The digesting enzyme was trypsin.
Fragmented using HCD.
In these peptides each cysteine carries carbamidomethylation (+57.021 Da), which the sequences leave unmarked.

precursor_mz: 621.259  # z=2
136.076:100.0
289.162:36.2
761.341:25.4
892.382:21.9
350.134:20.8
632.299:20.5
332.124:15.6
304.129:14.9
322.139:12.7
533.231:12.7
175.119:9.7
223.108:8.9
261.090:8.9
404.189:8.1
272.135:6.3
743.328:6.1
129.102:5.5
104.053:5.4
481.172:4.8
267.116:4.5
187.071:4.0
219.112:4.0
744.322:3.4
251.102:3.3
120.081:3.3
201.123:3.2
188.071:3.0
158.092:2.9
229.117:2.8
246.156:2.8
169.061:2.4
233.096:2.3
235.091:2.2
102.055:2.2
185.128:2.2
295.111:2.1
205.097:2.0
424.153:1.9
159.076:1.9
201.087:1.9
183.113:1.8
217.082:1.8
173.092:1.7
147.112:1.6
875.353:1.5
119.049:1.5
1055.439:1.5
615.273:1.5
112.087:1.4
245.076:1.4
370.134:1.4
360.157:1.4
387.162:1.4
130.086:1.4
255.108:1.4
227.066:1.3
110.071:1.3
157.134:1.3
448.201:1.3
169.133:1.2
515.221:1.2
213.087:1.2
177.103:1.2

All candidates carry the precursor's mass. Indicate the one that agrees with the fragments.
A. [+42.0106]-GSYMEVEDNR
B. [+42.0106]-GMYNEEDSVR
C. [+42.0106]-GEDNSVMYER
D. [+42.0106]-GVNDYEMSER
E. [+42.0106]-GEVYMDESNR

A, peptide [+42.0106]-GSYMEVEDNR.

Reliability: 0.99
Peak annotations:
imm(E) 102.055
imm(M) 104.053
imm(R-NH3) 112.087
imm(Y) 136.076
y1-NH3 158.092
a2 159.076
b2-H2O 169.061
y1 175.119
b2 187.071
int(EV-CO) 201.123
int(ED-CO) 217.082
int(SY-CO) 223.108
int(ED-H2O) 227.066
int(EV) 229.117
int(ME-CO) 233.096
int(ED) 245.076
int(SY) 251.102
int(ME) 261.090
int(YM-CO) 267.116
y2-NH3 272.135
y2 289.162
int(YM) 295.111
a3 322.139
b3-H2O 332.124
b3 350.134
int(MEV) 360.157
y3-NH3 387.162
y3 404.189
int(YME) 424.153
b4 481.172
y4-H2O 515.221
y4 533.231
y5-NH3 615.273
y5 632.299
y6-H2O 743.328
y6-NH3 744.322
y6 761.341
y7-NH3 875.353
y7 892.382
y8 1055.439